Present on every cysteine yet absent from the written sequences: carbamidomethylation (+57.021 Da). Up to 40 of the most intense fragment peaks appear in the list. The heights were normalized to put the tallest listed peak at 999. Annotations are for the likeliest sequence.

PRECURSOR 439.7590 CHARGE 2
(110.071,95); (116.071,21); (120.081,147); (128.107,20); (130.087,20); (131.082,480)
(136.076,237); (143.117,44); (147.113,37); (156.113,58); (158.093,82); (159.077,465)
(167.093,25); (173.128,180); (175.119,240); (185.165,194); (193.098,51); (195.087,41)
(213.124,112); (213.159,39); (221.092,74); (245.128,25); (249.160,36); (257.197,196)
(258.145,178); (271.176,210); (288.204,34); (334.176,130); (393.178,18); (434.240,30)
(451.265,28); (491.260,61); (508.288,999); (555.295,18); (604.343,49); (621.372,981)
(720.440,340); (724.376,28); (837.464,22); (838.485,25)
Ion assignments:
m/z 175.119: y1 +R
m/z 288.204: y2 +I
m/z 451.265: y3 +Y
m/z 508.288: y4 +G
m/z 621.372: y5 +I
m/z 720.440: y6 +V
m/z 159.077: b2 +SA
m/z 258.145: b3 +V
m/z 158.093: y1-NH3
m/z 271.176: y2-NH3
m/z 434.240: y3-NH3
m/z 491.260: y4-NH3
m/z 604.343: y5-NH3
m/z 131.082: a2
m/z 185.165: internal VI-CO
m/z 193.098: internal GY-CO
m/z 213.159: internal VI
m/z 221.092: internal GY
m/z 334.176: internal IGY
m/z 136.076: imm Y
Proposed sequence: SAVIGYIR
Match confidence: 0.99
Formula: C40H67N11O11 | Mass error: +1.5 ppm | Explained intensity: 81% | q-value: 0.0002 | Measured neutral mass: 877.503 Da | Order not fixed by the main ion series: S1-A2

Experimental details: Conditions of this sample: organism: Treponema pedis; material: cell pellet. Digest: trypsin. The instrument was Q Exactive.